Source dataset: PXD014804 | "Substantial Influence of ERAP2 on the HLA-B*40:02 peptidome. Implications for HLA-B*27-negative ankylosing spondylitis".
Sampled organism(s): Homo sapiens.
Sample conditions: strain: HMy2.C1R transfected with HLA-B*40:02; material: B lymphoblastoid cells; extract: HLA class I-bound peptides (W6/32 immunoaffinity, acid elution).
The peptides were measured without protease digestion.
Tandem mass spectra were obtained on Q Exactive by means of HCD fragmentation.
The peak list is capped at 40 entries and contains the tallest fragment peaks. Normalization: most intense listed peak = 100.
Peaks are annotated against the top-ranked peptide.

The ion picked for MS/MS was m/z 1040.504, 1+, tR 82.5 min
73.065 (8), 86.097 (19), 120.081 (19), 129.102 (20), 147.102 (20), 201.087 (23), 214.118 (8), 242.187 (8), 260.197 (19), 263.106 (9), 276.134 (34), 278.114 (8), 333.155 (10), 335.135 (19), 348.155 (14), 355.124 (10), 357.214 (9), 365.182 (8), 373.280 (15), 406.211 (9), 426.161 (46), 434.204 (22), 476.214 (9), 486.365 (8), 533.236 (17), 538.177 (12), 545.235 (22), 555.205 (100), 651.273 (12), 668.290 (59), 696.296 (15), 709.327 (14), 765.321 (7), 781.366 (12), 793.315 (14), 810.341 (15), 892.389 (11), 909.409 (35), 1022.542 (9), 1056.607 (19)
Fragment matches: b2 (201.087), b3 (348.155), b4 (476.214), b5 (533.236), b6 (696.296), b7 (810.341), b8 (909.409), b7-NH3 (793.315), b8-NH3 (892.389), FQG internal (333.155), GYN internal (335.135), GYNV internal (434.204), immonium L/I (86.097), immonium F (120.081)
Suggested sequence: AEFQGYNVL (confident)
Modifications: none
Molecular formula: C48H69N11O15
Theoretical neutral mass: 1039.4975 Da
Stretches of unproven order: A1-E2